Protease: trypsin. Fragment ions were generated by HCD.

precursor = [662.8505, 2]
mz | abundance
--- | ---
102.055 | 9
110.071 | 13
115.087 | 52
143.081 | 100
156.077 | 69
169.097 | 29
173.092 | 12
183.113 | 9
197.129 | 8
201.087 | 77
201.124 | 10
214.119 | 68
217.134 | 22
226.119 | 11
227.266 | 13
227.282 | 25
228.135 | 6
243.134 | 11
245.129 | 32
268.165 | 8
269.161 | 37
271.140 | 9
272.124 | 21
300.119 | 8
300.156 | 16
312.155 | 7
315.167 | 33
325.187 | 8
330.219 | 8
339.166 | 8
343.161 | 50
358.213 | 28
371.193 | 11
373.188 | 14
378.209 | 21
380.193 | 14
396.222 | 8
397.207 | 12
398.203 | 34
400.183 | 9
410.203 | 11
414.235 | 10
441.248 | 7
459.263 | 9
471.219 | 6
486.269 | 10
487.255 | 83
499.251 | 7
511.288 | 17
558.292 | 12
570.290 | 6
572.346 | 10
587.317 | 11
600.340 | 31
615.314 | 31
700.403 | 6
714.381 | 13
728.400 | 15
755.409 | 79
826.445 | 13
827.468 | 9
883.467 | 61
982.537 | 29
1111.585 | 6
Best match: AAAEVGAPFIEIH (confidence 99%)
Modified residues: none | Precursor error: +3.1 ppm | Matched intensity: 79% | Cleavages seen: 10 of 12
Peak labels:
  156.077 y1 +H
  269.161 y2 +I
  398.203 y3 +E
  511.288 y4 +I
  755.409 y6 +PF
  378.209 y6^2+
  826.445 y7 +A
  883.467 y8 +G
  982.537 y9 +V
  1111.585 y10 +E
  143.081 b2 +AA
  214.119 b3 +A
  343.161 b4 +E
  499.251 b6 +VG
  570.290 b7 +A
  380.193 y3-H2O
  115.087 a2
  315.167 a4
  169.097 AP internal
  173.092 AE-CO internal
  201.087 AE internal
  217.134 PF-CO internal
  226.119 GAP internal
  228.135 VGA internal
  243.134 IE internal
  245.129 PF internal
  272.124 AAE internal
  300.156 AEV internal
  325.187 VGAP internal
  358.213 PFI internal
  371.193 AAEV internal
  373.188 GAPF internal
  487.255 PFIE internal
  600.340 PFIEI internal
  102.055 imm(E)
  110.071 imm(H)